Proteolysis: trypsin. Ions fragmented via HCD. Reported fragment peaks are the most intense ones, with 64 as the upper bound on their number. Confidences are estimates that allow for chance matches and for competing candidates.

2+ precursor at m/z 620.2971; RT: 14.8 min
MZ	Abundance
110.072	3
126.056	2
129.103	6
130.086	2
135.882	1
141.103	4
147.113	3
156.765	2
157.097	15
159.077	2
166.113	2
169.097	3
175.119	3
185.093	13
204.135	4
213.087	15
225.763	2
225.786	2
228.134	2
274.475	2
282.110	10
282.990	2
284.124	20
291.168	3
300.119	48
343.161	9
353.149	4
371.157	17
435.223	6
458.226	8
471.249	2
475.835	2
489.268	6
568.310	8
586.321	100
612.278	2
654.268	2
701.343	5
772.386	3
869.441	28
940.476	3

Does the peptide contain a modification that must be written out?
Negative.

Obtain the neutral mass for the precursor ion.
Mass (neutral) 1238.580 Da, computed as (m/z − 1.00728) × 2.

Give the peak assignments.
y6: 586.321
b3: 300.119
y9: 869.441
int PDA: 284.124
b4: 371.157
a2: 157.097
int PD: 213.087
b2: 185.093
b3-H2O: 282.110
a4: 343.161
y6-H2O: 568.310
y1-H2O: 129.103
y9++: 435.223
y5: 489.268
y7: 701.343
b4-H2O: 353.149
y2: 204.135
int AP-CO: 141.103
y10: 940.476
y3: 291.168
int AP: 169.097
y8: 772.386
y1: 147.113
b7: 654.268
y1-NH3: 130.086

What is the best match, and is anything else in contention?
SPDAPADPPTSGK
Confidence: 99%
Could also be: none

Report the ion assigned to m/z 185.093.
The ion b2 gives the peak at m/z 185.093; it corresponds to the first 2 residues (SP), charge 1+.

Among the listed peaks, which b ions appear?
b2, b3, b4 and b7.